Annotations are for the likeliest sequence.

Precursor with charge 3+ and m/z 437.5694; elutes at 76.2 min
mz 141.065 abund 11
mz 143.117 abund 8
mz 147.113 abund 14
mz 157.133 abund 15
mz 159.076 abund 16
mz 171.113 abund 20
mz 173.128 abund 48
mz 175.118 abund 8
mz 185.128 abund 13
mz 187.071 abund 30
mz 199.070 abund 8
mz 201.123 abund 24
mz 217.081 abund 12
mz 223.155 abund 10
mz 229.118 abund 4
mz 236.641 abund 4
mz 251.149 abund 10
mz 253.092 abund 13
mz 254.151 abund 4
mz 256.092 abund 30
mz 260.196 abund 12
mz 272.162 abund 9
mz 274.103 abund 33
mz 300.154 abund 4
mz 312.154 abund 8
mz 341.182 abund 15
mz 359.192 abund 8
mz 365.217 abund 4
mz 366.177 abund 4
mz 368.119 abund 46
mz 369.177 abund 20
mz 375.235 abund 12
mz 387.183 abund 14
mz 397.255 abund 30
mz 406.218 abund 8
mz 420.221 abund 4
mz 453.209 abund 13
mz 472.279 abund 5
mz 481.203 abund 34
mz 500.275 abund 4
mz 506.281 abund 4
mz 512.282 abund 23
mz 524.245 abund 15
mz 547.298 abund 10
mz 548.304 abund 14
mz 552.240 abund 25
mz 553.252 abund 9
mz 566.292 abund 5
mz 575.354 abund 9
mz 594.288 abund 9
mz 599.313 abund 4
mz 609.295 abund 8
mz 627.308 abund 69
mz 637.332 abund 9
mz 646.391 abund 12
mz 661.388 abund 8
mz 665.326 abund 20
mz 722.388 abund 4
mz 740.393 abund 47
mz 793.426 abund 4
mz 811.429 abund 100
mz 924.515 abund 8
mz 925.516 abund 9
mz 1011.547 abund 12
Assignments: y1 at 147.113, y2 at 260.196, y3 at 397.255, y4 at 512.282, y5 at 627.308, y6 at 740.393, y7 at 811.429, y7^2 at 406.218, y8 at 924.515, y9 at 1011.547, y9^2 at 506.281, y11^2 at 599.313, b2 at 171.113, b3 at 300.154, b4 at 387.183, b5 at 500.275, y5-H2O at 609.295, y6-H2O at 722.388, y7-H2O at 793.426, b4-H2O at 369.177, a2 at 143.117, a3 at 272.162, a4 at 359.192, a5 at 472.279, internal-IA-CO at 157.133, internal-GE-CO at 159.076, internal-SI-CO at 173.128, internal-IA at 185.128, internal-GE at 187.071, internal-ES-H2O at 199.070, internal-SI at 201.123, internal-ES at 217.081, internal-HI-CO at 223.155, internal-ID at 229.118, internal-HI at 251.149, internal-DH at 253.092, internal-GES-H2O at 256.092, internal-GES at 274.103, internal-DHI at 366.177, internal-DDH at 368.119, internal-IDDH at 481.203, y8 13C at 925.516
Sequence: LGESIAIDDHIK
Confidence: 99%
Mods: none; Chemical formula: C57H95N15O20; Intensity explained: 78%; Cleavages seen: 11 of 11; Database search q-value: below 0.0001; Source protein: Translational regulator CsrA (csrA, A0A1Z3NBQ1); Position in protein: 8-19; Taxon: Bdellovibrio bacteriovorus; Order taken from the database: none

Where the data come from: Conditions of this sample: organism: Bdellovibrio bacteriovorus; material: cells; extract: whole cell extract; method: Q Exactive, HCD, 120 min gradient. Protease used: trypsin. Peptide fragmentation: HCD.